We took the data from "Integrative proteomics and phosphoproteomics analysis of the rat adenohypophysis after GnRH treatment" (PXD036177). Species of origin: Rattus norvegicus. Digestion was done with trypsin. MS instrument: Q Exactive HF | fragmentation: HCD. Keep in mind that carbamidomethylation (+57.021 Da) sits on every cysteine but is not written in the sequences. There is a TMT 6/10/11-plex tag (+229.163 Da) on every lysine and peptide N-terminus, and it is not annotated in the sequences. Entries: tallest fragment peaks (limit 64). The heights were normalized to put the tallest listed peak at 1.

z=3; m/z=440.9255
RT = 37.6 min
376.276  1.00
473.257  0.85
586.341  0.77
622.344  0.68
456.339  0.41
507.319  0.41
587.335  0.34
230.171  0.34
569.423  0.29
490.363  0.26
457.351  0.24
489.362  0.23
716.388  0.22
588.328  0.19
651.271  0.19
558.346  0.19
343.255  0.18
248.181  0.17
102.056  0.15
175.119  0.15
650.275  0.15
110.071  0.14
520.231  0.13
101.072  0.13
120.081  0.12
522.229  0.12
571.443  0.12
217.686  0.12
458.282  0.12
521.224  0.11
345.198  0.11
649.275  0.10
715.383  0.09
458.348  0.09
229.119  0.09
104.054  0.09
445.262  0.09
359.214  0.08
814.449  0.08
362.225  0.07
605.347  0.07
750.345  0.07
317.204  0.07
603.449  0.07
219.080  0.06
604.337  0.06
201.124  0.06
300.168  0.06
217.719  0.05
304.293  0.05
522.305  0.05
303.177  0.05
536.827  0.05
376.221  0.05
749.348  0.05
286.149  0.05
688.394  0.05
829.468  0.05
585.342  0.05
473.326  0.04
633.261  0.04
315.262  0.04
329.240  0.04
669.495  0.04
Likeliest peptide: DQLIDMK
Conf.: fairly high
Close rivals: none
Precursor error: +1.7 ppm
Explained intensity: 48%
Backbone bonds with an ion: 6 of 6
Source protein: Fibrinogen alpha chain (Fga, P06399)
Protein positions: 162-168
Observed mass: 1319.755 Da
Marked peaks:
376.276  1.00 <y1>
473.257  0.85 <b2>
586.341  0.77 <b3>
622.344  0.68 <y3>
456.339  0.41 <?>
507.319  0.41 <y2>
587.335  0.34 <?>
230.171  0.34 <whole tag>
569.423  0.29 <?>
490.363  0.26 <?>
457.351  0.24 <?>
489.362  0.23 <?>
716.388  0.22 <?>
588.328  0.19 <?>
651.271  0.19 <?>
558.346  0.19 <a3>
343.255  0.18 <?>
248.181  0.17 <?>
102.056  0.15 <?>
175.119  0.15 <?>
650.275  0.15 <?>
110.071  0.14 <?>
520.231  0.13 <?>
101.072  0.13 <imm Q>
120.081  0.12 <?>
522.229  0.12 <?>
571.443  0.12 <?>
217.686  0.12 <?>
458.282  0.12 <?>
521.224  0.11 <?>
345.198  0.11 <b1>
649.275  0.10 <?>
715.383  0.09 <?>
458.348  0.09 <?>
229.119  0.09 <internal-ID>
104.054  0.09 <imm M>
445.262  0.09 <a2>
359.214  0.08 <y4-H2O++>
814.449  0.08 <b5>
362.225  0.07 <?>
605.347  0.07 <?>
750.345  0.07 <?>
317.204  0.07 <a1>
603.449  0.07 <?>
219.080  0.06 <?>
604.337  0.06 <y3-H2O>
201.124  0.06 <internal-ID-CO>
300.168  0.06 <?>
217.719  0.05 <?>
304.293  0.05 <?>
522.305  0.05 <?>
303.177  0.05 <?>
536.827  0.05 <?>
376.221  0.05 <?>
749.348  0.05 <?>
286.149  0.05 <?>
688.394  0.05 <?>
829.468  0.05 <?>
585.342  0.05 <?>
473.326  0.04 <?>
633.261  0.04 <?>
315.262  0.04 <?>
329.240  0.04 <?>
669.495  0.04 <?>